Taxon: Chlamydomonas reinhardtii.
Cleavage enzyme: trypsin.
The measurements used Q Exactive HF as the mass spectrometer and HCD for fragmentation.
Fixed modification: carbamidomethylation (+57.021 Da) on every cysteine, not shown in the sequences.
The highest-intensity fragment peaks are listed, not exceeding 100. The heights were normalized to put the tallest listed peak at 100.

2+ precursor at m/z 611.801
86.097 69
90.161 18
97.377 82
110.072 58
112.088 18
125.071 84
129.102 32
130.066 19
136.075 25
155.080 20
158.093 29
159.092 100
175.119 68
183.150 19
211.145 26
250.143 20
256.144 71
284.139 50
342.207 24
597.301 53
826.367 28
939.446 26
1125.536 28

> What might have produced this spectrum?
PWLNDGTTYR, 99%

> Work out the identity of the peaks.
86.097 is imm. L/I, 112.088 is imm. R-NH3, 136.075 is imm. Y, 158.093 is y1-NH3, 159.092 is imm. W, 175.119 is y1, 256.144 is a2, 284.139 is b2, 597.301 is y5, 826.367 is y7, 939.446 is y8, 1125.536 is y9